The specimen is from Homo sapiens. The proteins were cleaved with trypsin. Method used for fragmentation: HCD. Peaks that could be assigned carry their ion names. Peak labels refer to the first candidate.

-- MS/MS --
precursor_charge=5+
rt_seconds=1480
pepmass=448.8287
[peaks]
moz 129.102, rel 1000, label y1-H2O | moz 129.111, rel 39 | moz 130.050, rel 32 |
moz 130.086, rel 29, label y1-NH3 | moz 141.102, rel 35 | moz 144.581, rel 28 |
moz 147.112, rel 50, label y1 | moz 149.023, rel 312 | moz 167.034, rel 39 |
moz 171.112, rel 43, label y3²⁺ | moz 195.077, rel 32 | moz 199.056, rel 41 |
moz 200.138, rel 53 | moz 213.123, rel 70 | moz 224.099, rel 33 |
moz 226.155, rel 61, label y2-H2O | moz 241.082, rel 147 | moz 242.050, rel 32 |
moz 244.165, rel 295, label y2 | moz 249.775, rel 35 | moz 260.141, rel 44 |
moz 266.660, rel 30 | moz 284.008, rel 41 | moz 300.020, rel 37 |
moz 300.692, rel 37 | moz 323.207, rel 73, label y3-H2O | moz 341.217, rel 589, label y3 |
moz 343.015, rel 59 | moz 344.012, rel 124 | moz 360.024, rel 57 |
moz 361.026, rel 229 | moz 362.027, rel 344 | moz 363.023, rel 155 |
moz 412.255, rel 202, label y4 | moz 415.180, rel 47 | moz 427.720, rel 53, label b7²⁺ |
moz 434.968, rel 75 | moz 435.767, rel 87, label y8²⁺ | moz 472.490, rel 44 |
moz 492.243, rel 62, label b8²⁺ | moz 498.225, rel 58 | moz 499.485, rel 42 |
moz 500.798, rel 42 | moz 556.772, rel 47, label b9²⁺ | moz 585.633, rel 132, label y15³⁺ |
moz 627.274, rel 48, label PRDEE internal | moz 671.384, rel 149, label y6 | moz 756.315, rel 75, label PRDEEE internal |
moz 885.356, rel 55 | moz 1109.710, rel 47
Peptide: VKEEPRDEEEEAKMKAPPK
Certainty: confident
Mods: none
Monoisotopic mass: 2239.1154 Da
Bond coverage: 10 of 18
Protein: DNA-directed RNA polymerase III subunit RPC4 (POLR3D, P05423)
Location: 219-237
Taxon: Homo sapiens
Observed mass: 2239.107 Da